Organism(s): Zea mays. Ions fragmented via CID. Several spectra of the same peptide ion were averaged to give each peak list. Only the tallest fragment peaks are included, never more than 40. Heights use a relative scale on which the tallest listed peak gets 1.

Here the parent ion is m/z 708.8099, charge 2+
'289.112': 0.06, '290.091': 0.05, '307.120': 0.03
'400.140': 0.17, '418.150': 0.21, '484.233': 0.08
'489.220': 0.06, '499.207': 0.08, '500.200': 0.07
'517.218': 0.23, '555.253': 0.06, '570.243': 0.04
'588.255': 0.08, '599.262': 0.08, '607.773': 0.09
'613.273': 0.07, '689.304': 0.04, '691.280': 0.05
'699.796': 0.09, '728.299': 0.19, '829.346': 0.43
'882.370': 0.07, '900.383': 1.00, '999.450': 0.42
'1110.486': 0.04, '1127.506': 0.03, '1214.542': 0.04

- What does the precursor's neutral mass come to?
  First m/z − 1.00728, then × 2: 1415.605 Da.

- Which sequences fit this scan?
  SDSQVATDESYSK (almost certain)

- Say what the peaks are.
  y8 = 900.383; y7 = 829.346; y9 = 999.450; b5 = 517.218; b4 = 418.150; y6 = 728.299; b4-H2O = 400.140; y11(2+) = 607.773; prec-H2O(2+) = 699.796; b6 = 588.255; b5-H2O = 499.207; y11-NH3(2+) = 599.262; y4 = 484.233; y5 = 613.273; y8-H2O = 882.370; a5 = 489.220; y10-H2O(2+) = 555.253; b3 = 290.091; b6-H2O = 570.243; y11 = 1214.542; b7 = 689.304; y10-NH3 = 1110.486; y10 = 1127.506

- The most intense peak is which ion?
  m/z 900.383 is assigned as y8, that is, the last 8 residues (ATDESYSK), charge 1+.